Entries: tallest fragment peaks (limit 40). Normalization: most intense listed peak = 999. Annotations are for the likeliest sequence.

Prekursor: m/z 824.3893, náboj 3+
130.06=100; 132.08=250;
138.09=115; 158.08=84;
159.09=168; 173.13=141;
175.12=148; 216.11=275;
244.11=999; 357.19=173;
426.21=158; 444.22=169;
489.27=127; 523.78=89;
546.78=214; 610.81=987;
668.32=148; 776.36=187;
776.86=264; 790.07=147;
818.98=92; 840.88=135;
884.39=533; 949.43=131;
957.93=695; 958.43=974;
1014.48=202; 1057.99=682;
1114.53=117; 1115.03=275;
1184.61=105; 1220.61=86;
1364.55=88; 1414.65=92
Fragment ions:
175.12	y1 +R
489.27	y7^2
546.78	y8^2 +N[Deamidated]
1220.61	y10 +AG
610.81	y10^2
668.32	y11^2 +N[Deamidated]
776.36	y13^2 +SE
840.88	y14^2 +E
884.39	y15^2 +S
957.93	y16^2 +F
1014.48	y17^2 +L
1057.99	y18^2 +S
1114.53	y19^2 +L
244.11	b2 +GW
357.19	b3 +L
444.22	b4 +S
426.21	b4-H2O
216.11	a2
159.09	immonium W
776.86	y13^2 iso1
958.43	y16^2 iso1
1115.03	y19^2 iso1
Assignment: GWLSLFSESEN[Deamidated]AGN[Deamidated]RWEFLAR, probability 0.99
PTMs: deamidation on N11 and deamidation on N14
Precursor mass error: -3.7 ppm
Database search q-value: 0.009
Protein: Ammonia monooxygenase subunit B (amoB, A0A060HVN7)
Order not fixed by the main ion series: G1-W2, S9-E10, A12-G13, R15-A20

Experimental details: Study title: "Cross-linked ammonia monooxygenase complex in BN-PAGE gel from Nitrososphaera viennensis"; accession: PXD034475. Source organism: Nitrososphaera viennensis EN76. Sample details: strain: EN76; material: membrane protein complex (ammonia monooxygenase band); treatment: DSSO cross-linking; medium: freshwater medium with ammonium chloride and pyruvate, continuous culture; extract: DDM membrane extract, BN-PAGE band 7. Digestion: trypsin. Which instrument and fragmentation? Q Exactive HF and HCD.